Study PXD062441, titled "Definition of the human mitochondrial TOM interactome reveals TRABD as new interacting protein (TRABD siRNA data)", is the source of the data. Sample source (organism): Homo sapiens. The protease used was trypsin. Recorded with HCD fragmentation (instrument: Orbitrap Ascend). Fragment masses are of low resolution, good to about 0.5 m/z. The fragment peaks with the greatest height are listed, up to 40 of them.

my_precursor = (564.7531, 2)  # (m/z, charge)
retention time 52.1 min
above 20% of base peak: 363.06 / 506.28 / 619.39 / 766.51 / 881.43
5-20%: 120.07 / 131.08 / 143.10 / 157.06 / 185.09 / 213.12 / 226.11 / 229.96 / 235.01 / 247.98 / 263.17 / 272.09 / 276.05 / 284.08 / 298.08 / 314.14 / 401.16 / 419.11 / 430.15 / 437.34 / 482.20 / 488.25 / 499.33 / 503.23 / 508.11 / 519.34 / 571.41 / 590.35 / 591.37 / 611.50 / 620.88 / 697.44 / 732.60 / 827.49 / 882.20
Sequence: SC(cam)DFLSSFR(+10) (confidence 99%)
Mods: carbamidomethylation on C2 and a heavy SILAC label on R9 | Molecular formula: C42[13C]6H71N9[15N]4O16S | Monoisotopic mass: 1127.4945 Da | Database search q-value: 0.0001 | Protein: Serpin B6 (SERPINB6, P35237) | Species: Homo sapiens | Neutral mass: 1127.492 Da | Residues the ladder does not order: S1-C2, S7-F8
Assignments: 120.07 -> imm F | 185.09 -> y1+ | 229.96 -> b2-H2O+ | 247.98 -> b2+ | 314.14 -> y2-H2O+ | 363.06 -> b3+ | 401.16 -> y3-H2O+ | 419.11 -> y3+ | 482.20 -> a4+ | 488.25 -> y4-H2O+ | 506.28 -> y4+ | 619.39 -> y5+ | 766.51 -> y6+ | 881.43 -> y7+